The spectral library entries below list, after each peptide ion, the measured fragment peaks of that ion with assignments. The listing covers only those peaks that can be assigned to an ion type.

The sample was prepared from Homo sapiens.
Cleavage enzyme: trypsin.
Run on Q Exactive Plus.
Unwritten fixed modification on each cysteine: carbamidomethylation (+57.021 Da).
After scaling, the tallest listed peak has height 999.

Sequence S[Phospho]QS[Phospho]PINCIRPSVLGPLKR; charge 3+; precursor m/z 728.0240
-----
> 175.119 148 <y1>
> 198.087 56 <b2-H3PO4>
> 365.087 29 <b3-H3PO4>
> 561.857 143 <y10²⁺>
> 574.009 58 <y15³⁺>
> 618.400 54 <y11²⁺>
> 698.417 170 <y12²⁺>
> 755.435 314 <y13²⁺>
> 811.979 84 <y14²⁺>
> 860.505 999 <y15²⁺>
> 895.015 267 <y16-H3PO4²⁺>
> 966.609 98 <y9>
-----
Estimated probability: 0.99

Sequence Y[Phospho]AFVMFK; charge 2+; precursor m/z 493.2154
-----
> 120.080 415 <immonium F>
> 129.101 153 <y1-H2O>
> 130.085 73 <y1-NH3>
> 147.112 213 <y1>
> 216.041 999 <a1>
> 219.147 53 <internal FV-CO>
> 247.144 182 <internal FV>
> 276.168 50 <y2-H2O>
> 287.078 333 <a2>
> 294.179 355 <y2>
> 315.072 100 <b2>
> 425.220 300 <y3>
> 462.138 54 <b3>
> 671.348 158 <y5>
-----
Estimated probability: 0.99

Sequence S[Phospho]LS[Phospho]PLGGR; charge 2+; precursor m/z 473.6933
-----
> 140.010 19 <a1>
> 175.118 75 <y1>
> 232.139 19 <y2>
> 250.152 177 <y5²⁺>
> 281.090 21 <b2>
> 284.662 289 <y6-H3PO4²⁺>
> 289.161 264 <y3>
> 350.109 34 <b3-H3PO4>
> 402.245 139 <y4>
> 499.297 999 <y5>
> 568.320 426 <y6-H3PO4>
-----
Estimated probability: 0.99

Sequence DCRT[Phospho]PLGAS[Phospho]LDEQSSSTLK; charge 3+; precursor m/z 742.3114
-----
> 129.102 999 <y1-H2O>
> 147.112 230 <y1>
> 260.195 132 <y2>
> 361.244 160 <y3>
> 515.201 446 <b4-H3PO4>
> 535.308 298 <y5>
> 613.180 299 <b4>
> 622.341 737 <y6>
> 725.335 304 <b6-H3PO4>
> 733.366 262 <y7-NH3>
> 750.402 390 <y7>
> 782.358 236 <b7-H3PO4>
> 795.323 235 <a6>
> 823.314 497 <b6>
> 879.439 515 <y8>
> 994.465 989 <y9>
-----
Estimated probability: 0.99